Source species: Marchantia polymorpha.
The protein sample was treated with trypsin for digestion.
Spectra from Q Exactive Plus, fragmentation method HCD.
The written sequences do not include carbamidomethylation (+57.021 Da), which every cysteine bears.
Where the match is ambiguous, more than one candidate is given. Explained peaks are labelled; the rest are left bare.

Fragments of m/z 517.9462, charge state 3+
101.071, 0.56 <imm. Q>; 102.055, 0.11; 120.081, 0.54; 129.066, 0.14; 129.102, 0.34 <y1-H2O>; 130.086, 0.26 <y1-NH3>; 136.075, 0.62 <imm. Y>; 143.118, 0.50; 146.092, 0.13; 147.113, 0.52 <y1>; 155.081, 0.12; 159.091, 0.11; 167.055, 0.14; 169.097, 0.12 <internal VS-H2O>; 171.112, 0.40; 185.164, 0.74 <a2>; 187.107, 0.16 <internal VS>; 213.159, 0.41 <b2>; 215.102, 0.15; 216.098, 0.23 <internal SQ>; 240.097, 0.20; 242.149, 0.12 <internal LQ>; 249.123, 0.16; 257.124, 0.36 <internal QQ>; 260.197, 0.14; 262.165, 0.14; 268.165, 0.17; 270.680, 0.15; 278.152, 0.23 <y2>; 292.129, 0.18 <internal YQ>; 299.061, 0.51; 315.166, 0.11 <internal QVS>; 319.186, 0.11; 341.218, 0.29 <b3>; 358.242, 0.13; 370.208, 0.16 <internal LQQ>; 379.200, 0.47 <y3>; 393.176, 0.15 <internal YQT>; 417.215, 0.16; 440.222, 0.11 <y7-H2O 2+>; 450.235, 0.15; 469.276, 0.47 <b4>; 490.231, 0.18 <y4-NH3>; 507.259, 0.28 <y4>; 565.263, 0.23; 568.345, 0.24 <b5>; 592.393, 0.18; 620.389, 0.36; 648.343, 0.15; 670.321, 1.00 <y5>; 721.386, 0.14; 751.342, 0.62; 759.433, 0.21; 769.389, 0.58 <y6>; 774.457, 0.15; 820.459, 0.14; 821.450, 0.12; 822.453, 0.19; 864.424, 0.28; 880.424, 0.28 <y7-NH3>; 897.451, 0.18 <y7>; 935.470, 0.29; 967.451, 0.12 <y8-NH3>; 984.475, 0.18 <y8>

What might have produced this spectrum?
VLQQVSQVYQTMK - confident

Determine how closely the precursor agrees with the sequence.
The calculated m/z is 517.9448, so the error is +2.6 ppm.

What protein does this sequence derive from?
Eukaryotic translation initiation factor 3 subunit A (Mp_4g02610, A0AAF6B5K3), residues 452 to 464; the same sequence is also encoded elsewhere (other genes: 1).

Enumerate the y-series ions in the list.
y1, y2, y3, y4, y5, y6, y7 and y8.

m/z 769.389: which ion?
mz=769.389; ion=y6; description=the last 6 residues (VYQTMK), charge 1+